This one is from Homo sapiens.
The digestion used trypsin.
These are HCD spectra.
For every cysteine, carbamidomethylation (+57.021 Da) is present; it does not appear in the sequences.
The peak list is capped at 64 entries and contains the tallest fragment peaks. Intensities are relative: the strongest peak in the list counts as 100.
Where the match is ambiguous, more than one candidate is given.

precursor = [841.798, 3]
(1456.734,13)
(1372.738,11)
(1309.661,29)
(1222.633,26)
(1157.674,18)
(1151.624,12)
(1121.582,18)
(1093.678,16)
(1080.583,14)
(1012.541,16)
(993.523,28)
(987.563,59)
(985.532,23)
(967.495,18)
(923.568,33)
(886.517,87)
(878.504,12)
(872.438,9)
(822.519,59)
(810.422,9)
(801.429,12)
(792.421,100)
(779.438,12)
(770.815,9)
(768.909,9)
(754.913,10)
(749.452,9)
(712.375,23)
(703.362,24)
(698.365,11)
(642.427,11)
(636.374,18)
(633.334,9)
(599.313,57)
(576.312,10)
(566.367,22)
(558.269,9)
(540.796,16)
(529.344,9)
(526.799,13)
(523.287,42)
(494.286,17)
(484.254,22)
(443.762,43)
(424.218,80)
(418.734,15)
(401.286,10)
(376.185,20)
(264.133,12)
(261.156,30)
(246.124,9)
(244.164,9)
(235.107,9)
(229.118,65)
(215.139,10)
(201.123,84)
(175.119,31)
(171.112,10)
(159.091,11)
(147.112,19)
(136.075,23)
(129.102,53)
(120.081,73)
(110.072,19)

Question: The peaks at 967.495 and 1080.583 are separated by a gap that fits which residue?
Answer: Difference 113.088, in line with leucine or isoleucine (L/I) (residue mass 113.084).

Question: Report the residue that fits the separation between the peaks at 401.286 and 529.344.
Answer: The spacing comes out at 128.058. That corresponds to glutamine (Q), residue mass 128.059.

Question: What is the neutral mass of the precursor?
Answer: 2522.372 Da, calculated as (m/z − 1.00728) × 3.

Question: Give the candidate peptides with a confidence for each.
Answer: KTLADHLGMIAGGTGITPM[+15.9949]LQLIR - secure

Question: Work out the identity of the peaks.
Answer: immonium H at 110.072, y1 at 175.119, y3 at 401.286, b8++ at 418.734, y7++ at 443.762, b9++ at 484.254, y8++ at 494.286, y4 at 529.344, b10++ at 540.796, b11++ at 576.312, b13++ at 633.334, y5 at 642.427, b15-H2O++ at 703.362, b15++ at 712.375, b16++ at 768.909, b7 at 779.438, b17-H2O++ at 810.422, y7-CH4SO at 822.519, y7 at 886.517, y8-CH4SO at 923.568, b9 at 967.495, y8 at 987.563, b10 at 1080.583, b11 at 1151.624, y10 at 1157.674

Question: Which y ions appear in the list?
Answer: y1, y3, y4, y5, y7, y8 and y10.

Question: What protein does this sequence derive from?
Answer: NADH-cytochrome b5 reductase 2 (CYB5R2, Q6BCY4), residues 144 to 167.

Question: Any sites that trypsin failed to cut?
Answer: The count is 1, after K1.